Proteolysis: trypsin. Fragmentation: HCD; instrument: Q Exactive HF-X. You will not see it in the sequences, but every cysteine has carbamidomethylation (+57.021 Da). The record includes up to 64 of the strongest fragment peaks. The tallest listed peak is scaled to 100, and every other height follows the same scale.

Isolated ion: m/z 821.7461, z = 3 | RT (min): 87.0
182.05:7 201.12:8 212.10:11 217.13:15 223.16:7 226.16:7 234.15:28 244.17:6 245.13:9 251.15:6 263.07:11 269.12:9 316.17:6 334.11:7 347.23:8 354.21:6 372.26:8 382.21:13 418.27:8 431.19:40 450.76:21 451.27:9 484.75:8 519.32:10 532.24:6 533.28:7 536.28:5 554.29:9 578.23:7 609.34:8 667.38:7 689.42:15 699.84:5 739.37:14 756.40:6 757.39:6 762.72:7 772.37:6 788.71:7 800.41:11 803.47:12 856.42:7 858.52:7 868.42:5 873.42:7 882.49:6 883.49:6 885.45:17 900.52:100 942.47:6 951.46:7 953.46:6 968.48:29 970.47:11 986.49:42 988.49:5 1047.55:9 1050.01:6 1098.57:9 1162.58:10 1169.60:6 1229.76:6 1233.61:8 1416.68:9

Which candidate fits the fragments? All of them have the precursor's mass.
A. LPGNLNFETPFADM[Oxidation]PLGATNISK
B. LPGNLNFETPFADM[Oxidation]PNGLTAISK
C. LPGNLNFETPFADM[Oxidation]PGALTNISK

B fits best.

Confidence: confident
Ion assignments: 234.15 = y2 | 347.23 = y3 | 418.27 = y4 | 519.32 = y5 | 689.42 = y7 | 803.47 = y8 | 900.52 = y9 | 450.76 = y9^2 | 1047.55 = y10 | 1162.58 = y11 | 1233.61 = y12 | 739.37 = y14^2 | 382.21 = b4 | 609.34 = b6 | 756.40 = b7 | 885.45 = b8 | 986.49 = b9 | 1416.68 = b13 | 201.12 = y4-17^2 | 251.15 = y5-18^2 | 882.49 = y9-18 | 883.49 = y9-17 | 1098.57 = y11-64 | 868.42 = b8-17 | 968.48 = b9-18 | 354.21 = a4 | 800.41 = parent-64^3 | 212.10 = int PN | 217.13 = int PF-28 | 245.13 = int PF | 263.07 = int DM[Oxidation] | 269.12 = int PGN | 316.17 = int PFA | 334.11 = int ADM[Oxidation] | 431.19 = int PFAD | 554.29 = int PNGLTA | 578.23 = int PFADM[Oxidation]